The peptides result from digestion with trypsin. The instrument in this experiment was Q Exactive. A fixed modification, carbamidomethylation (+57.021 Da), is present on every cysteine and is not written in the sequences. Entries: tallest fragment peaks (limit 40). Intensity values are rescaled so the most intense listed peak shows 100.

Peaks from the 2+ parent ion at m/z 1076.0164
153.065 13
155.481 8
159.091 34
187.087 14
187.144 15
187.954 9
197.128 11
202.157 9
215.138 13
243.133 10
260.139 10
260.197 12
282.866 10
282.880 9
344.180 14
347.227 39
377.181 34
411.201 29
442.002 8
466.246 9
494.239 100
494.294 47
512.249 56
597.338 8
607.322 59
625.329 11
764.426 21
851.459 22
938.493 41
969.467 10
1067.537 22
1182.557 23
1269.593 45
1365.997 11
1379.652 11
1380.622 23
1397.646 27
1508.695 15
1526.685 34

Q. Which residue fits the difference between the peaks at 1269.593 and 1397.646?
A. A gap of 128.053 fits glutamine (Q), residue mass 128.059.

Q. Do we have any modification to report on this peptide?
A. Yes. Reportable: cyclisation to pyroglutamate on the N-terminus.

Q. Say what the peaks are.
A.
ion	m/z
b4-H2O	494.239
b5-H2O	607.322
b4	512.249
y4	494.294
y12	1269.593
y9	938.493
y3	347.227
immonium W	159.091
y14	1526.685
b3	411.201
y13	1397.646
y11	1182.557
y13-NH3	1380.622
y10	1067.537
y8	851.459
y7	764.426
internal TL-CO	187.144
y14-H2O	1508.695
internal TLE	344.180
internal TL	215.138
y2	260.197
y13-H2O	1379.652
b5	625.329
a2	197.128
b8	969.467
internal LE	243.133
a5	597.338

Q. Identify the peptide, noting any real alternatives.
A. (-17.03)-QIWTLEQSDESSGNVFSLK
How sure: 0.99

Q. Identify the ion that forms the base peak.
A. The signal at m/z 494.239 is annotated b4-H2O: the first 4 residues (QIWT), charge 1+ after loss of water.

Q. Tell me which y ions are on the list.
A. y2, y3, y4, y7, y8, y9, y10, y11, y12, y13 and y14.